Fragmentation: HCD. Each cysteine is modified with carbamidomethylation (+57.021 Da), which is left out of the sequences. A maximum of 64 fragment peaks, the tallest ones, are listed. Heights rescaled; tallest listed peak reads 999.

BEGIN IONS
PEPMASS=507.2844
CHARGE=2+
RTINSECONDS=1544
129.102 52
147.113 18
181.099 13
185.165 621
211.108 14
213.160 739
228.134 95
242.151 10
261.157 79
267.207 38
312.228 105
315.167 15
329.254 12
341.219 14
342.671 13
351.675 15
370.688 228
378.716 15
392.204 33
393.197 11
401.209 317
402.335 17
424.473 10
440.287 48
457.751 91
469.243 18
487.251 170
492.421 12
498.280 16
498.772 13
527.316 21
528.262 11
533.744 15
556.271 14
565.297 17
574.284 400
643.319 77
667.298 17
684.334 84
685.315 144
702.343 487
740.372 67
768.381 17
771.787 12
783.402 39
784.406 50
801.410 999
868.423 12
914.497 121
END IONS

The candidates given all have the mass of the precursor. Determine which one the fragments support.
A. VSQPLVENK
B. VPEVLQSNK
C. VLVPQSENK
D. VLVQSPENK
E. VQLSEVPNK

Option D: VLVQSPENK.

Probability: 99%
Peaks accounted for:
m/z 147.11: y1 +K
m/z 261.16: y2 +N
m/z 487.25: y4 +PE
m/z 574.28: y5 +S
m/z 702.34: y6 +Q
m/z 351.68: y6^2
m/z 801.41: y7 +V
m/z 401.21: y7^2
m/z 914.50: y8 +L
m/z 457.75: y8^2
m/z 213.16: b2 +VL
m/z 312.23: b3 +V
m/z 440.29: b4 +Q
m/z 527.32: b5 +S
m/z 129.10: y1-H2O
m/z 469.24: y4-H2O
m/z 556.27: y5-H2O
m/z 684.33: y6-H2O
m/z 685.32: y6-NH3
m/z 342.67: y6-H2O^2
m/z 783.40: y7-H2O
m/z 392.20: y7-H2O^2
m/z 185.17: a2
m/z 498.28: parent-H2O^2
m/z 498.77: parent-NH3^2
m/z 228.13: int(VQ)
m/z 315.17: int(VQS)
m/z 341.22: int(LVQ)